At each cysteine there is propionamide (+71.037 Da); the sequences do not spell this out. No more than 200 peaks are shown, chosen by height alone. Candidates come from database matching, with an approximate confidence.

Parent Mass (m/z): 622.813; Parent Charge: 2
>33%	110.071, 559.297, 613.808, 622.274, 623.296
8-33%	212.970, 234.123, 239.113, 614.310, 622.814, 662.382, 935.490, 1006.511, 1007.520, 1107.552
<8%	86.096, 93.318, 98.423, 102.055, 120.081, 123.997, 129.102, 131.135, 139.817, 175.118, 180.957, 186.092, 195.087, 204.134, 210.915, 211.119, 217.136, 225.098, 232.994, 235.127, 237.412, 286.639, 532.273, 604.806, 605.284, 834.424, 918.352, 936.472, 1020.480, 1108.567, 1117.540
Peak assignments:
175.118 y1 +R
662.382 y6
834.424 y8 +GD
1006.511 y10 +AT
1107.552 y11 +T
239.113 b2 +HT
211.119 a2
613.808 precursor-H2O²⁺
622.814 precursor²⁺
86.096 L/I immonium
110.071 H immonium
614.310 precursor-H2O²⁺ iso1
1007.520 y10 iso1
Peptide: HTATGDTIVSSR, 99%
Mods: none
Chemical formula: C50H85N17O20
Calculated monoisotopic mass: 1243.6157 Da
Protein: Ribosome-releasing factor 2, mitochondrial (GFM2, A6QNM2)
Residues: 440-451
Species: Bos taurus
Stretches of unproven order: A3-T4, G5-D6, T7-S11

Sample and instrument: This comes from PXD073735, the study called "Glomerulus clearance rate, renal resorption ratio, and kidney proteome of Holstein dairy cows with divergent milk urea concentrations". Organism: Bos taurus. Recorded for this sample: strain: German Holstein; material: kidney cortex and medulla; medium: total mixed ration, 15% crude protein. Protein cleavage by trypsin. The mass spectrometer used for acquisition was Q Exactive HF.